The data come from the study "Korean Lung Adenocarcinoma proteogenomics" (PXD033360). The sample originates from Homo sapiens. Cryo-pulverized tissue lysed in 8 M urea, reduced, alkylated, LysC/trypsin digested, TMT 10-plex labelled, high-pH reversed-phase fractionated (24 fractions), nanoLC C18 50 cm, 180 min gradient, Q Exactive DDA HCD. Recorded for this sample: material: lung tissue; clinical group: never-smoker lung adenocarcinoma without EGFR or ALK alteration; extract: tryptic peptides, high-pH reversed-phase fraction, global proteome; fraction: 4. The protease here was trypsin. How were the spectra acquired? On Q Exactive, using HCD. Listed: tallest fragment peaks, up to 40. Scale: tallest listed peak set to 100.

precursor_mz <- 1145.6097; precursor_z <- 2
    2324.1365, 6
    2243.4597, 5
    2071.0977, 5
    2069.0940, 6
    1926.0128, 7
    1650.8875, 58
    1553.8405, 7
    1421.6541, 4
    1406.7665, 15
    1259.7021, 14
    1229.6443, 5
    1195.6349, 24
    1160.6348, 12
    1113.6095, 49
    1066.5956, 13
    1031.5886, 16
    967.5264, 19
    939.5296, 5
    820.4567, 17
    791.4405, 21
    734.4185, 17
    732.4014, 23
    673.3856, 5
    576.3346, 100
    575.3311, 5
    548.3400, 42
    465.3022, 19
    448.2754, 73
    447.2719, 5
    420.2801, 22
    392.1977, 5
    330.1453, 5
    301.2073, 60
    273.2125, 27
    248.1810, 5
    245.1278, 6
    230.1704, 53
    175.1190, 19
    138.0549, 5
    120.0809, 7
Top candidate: [TMT6plex]-AFQPFFVELTM[Oxidation]PYSVIR
Est. probability: 0.99
Modifications: a TMT 6/10/11-plex tag on the N-terminus and oxidation on M11
Monoisotopic mass: 2289.2071 Da
Intensity explained: 85%
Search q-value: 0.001
Labelled peaks:
120.0809,imm(F)
175.1190,y1+
230.1704,tag ion
245.1278,int(PF)
273.2125,a1+
301.2073,b1+
392.1977,int(PFF)
420.2801,a2+
448.2754,b2+
548.3400,a3+
576.3346,b3+
673.3856,b4+
734.4185,y6+
820.4567,b5+
939.5296,a6+
967.5264,b6+
1031.5886,y9-CH4SO+
1066.5956,b7+
1113.6095,precursor-CH4SO++
1160.6348,y10-CH4SO+
1195.6349,b8+
1259.7021,y11-CH4SO+
1406.7665,y12-CH4SO+
1553.8405,y13-CH4SO+
1650.8875,y14-CH4SO+
1926.0128,y16-CH4SO+